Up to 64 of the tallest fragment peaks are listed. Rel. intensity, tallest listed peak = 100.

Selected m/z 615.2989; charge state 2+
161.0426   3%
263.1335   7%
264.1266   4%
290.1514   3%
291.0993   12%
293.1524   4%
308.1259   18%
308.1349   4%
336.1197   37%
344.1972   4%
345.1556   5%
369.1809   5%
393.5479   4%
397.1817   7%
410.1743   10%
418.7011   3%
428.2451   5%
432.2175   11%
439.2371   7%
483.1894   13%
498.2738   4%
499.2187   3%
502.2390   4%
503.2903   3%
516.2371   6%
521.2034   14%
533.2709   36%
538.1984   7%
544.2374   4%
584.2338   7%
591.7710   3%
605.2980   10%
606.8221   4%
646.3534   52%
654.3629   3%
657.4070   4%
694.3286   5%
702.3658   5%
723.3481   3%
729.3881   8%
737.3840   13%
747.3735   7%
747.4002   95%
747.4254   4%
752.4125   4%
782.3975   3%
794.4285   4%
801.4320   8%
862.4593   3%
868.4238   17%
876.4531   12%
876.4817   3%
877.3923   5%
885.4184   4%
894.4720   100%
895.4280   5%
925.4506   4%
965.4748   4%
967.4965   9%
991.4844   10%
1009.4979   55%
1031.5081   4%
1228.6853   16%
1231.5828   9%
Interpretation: [Carbamidomethyl]-YDFTLTQER (high)
Molecular formula: C54H80N14O19; Theoretical neutral mass: 1228.5724 Da; Precursor error: +8.8 ppm; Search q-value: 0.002; Measured neutral mass: 1228.583 Da; Order not fixed by the main ion series: Q7-R9
Fragment ions: 308.1259: a2 | 336.1197: b2 | 432.2175: y3 | 483.1894: b3 | 516.2371: y4-17 | 533.2709: y4 | 584.2338: b4 | 646.3534: y5 | 729.3881: y6-18 | 747.4002: y6 | 876.4531: y7-18 | 894.4720: y7 | 991.4844: y8-18 | 1009.4979: y8

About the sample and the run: Proteins were digested with trypsin. Note that the instrument was timsTOF Pro.